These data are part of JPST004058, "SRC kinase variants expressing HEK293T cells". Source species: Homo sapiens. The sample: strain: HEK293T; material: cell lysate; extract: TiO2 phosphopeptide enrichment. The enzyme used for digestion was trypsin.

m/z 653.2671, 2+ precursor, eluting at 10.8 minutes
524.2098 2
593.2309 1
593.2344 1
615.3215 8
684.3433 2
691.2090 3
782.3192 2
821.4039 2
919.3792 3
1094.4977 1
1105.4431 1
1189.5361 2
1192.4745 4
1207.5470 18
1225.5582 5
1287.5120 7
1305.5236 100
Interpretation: (+42.01)-ASGEHS(+79.97)PGSGAAR
Chance of being right: 0.90
Mods: acetylation on the N-terminus and phosphorylation on S6
Theoretical neutral mass: 1304.5147 Da
Mass error: +3.8 ppm
Measured neutral mass: 1304.520 Da
Marked peaks: 524.2098 is b5 | 593.2309 is b6-H3PO4 | 615.3215 is y7 | 684.3433 is y8-H3PO4 | 691.2090 is b6 | 782.3192 is y8 | 821.4039 is y9-H3PO4 | 919.3792 is y9 | 1094.4977 is y12-H3PO4 | 1105.4431 is y11 | 1192.4745 is y12 | 1305.5236 is p